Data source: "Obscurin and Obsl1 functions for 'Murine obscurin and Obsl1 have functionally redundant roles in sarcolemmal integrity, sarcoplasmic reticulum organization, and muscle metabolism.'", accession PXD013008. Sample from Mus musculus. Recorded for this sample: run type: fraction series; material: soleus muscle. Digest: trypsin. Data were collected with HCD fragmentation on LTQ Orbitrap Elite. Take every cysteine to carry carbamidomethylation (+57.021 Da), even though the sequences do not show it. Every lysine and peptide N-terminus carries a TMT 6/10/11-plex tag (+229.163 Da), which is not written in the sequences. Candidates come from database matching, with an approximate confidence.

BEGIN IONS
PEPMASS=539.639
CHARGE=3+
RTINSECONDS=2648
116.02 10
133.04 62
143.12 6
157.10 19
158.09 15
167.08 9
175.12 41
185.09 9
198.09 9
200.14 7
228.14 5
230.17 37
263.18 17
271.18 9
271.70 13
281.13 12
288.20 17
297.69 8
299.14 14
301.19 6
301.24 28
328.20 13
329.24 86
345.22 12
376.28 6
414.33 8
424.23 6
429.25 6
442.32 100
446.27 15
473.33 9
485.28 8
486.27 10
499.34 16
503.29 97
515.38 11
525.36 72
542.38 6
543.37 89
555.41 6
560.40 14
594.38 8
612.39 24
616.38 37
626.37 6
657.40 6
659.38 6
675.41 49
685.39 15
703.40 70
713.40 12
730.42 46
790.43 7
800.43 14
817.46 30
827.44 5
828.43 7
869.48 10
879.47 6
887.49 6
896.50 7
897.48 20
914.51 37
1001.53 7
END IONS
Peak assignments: 175.12: y1 +R; 288.20: y2 +L; 345.22: y3 +G; 446.27: y4 +T; 503.29: y5 +G; 616.38: y6 +L; 730.42: y7 +N; 817.46: y8 +S; 914.51: y9 +P; 329.24: b1 +V; 442.32: b2 +L; 543.37: b3 +T; 703.40: b4 +C; 887.49: b6 +PS; 1001.53: b7 +N; 158.09: y1-NH3; 271.18: y2-NH3; 328.20: y3-NH3; 429.25: y4-NH3; 485.28: y5-H2O; 486.27: y5-NH3; 713.40: y7-NH3; 800.43: y8-NH3; 896.50: y9-H2O; 897.48: y9-NH3; 525.36: b3-H2O; 685.39: b4-H2O; 869.48: b6-H2O; 301.24: a1; 414.33: a2; 515.38: a3; 675.41: a4; 157.10: internal PS-CO; 167.08: internal PS-H2O; 185.09: internal PS; 200.14: internal NL-CO; 228.14: internal NL; 281.13: internal PSN-H2O; 299.14: internal PSN; 133.04: immonium C(cam); 230.17: tag ion
Peptide candidates:
* VLTCPSNLGTGLR - firm, 99%
Theoretical neutral mass: 1615.8919 Da | Protein match: Creatine kinase M-type (Ckm, P07310) | Taxon: Mus musculus | Neutral mass: 1615.895 Da | Order taken from the database: none